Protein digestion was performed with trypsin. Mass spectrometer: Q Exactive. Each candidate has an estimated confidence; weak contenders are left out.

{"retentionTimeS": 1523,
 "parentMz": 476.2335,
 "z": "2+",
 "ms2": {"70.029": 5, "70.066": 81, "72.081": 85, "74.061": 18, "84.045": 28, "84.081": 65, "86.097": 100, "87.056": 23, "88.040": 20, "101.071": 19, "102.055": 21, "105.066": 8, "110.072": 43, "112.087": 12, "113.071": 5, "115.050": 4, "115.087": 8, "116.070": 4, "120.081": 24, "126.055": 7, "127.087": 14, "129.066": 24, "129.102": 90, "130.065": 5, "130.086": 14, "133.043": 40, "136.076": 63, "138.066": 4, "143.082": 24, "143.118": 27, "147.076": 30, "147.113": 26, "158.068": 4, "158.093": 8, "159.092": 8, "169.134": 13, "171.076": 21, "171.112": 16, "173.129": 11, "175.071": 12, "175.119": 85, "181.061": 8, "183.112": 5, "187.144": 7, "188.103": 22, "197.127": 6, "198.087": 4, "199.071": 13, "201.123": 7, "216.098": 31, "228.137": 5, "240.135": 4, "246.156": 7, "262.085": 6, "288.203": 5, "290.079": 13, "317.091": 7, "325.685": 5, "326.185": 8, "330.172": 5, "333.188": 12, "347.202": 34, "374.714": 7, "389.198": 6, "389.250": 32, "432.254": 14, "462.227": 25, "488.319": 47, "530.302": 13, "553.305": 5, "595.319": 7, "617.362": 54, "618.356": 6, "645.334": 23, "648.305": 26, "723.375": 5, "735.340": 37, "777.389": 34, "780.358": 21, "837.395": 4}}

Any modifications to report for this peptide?
Yes, the peptide carries carbamidomethylation on C3.

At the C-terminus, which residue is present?
The residue is arginine (R).

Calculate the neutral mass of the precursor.
The m/z less the proton mass (1.00728), all multiplied by 2, is 950.452 Da.

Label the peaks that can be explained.
y1 +R: 175.12
y2 +I: 288.20
y3 +T: 389.25
y4 +V: 488.32
y5 +E: 617.36
y6 +C[Carbamidomethyl]: 777.39
y6(2+): 389.20
b2 +SS: 175.07
y1-NH3: 158.09
b3-H2O: 317.09
a2: 147.08
imm. V: 72.08
imm. T: 74.06
imm. E-H2O: 84.05
imm. L/I: 86.10
imm. E: 102.06
imm. R-NH3: 112.09
imm. C(cam): 133.04

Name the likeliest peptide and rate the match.
SSC[Carbamidomethyl]EVTIR (0.98)